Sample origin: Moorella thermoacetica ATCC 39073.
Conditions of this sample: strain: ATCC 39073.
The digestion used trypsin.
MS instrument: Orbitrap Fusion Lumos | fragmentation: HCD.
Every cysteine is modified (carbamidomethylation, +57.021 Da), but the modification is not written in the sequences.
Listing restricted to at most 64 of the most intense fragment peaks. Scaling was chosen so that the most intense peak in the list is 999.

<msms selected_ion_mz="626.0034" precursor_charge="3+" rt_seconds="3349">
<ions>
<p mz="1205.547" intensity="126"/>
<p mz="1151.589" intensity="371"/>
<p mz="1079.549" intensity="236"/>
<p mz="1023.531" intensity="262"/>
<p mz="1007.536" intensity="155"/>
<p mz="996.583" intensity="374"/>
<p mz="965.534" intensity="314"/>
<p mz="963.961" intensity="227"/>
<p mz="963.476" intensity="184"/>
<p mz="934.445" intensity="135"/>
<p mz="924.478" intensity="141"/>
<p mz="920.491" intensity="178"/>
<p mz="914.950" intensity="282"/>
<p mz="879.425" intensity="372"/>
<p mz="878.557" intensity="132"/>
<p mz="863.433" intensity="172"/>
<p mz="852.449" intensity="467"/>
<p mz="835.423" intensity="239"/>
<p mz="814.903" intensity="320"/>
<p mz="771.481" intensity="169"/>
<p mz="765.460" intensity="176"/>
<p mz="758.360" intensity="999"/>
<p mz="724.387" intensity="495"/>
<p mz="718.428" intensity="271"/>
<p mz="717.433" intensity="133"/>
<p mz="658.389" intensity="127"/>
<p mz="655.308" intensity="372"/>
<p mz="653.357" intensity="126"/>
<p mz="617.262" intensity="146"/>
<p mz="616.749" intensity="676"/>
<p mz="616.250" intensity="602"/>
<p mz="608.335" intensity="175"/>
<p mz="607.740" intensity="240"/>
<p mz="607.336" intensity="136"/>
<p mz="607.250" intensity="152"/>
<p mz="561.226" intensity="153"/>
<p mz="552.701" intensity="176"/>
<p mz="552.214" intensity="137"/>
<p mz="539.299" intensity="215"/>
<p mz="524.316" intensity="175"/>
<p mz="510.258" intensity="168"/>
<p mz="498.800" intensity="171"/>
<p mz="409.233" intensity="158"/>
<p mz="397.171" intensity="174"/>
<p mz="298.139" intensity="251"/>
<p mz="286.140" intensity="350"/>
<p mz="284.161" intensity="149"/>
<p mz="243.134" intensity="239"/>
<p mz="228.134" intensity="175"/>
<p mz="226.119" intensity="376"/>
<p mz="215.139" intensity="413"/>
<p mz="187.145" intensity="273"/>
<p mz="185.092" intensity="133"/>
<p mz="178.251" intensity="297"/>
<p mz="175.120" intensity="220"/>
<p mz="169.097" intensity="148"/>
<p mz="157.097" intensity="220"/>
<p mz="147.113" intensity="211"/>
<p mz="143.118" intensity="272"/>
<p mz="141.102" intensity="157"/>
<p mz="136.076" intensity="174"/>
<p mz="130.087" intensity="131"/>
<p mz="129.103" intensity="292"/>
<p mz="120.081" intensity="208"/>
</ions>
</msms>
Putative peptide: MHILCPQPQLVNAVQK [90%]
Calculated monoisotopic mass: 1874.9859 Da
Bonds covered: 5 of 15
Ions assigned:
| m/z | ion |
|---|---|
| 996.583 | y9+ |
| 655.308 | b5+ |
| 129.103 | y1-H2O+ |
| 147.113 | y1+ |
| 498.800 | y9++ |
| 771.481 | y7+ |
| 130.087 | y1-NH3+ |
| 658.389 | y6+ |
Probable second peptide in the scan: VGELQAEYLTK (2+, m/z 625.84): b2+ 157.097, b3+ 286.140, y5+ 653.357, y6+ 724.387, y7+ 852.449, y8+ 965.534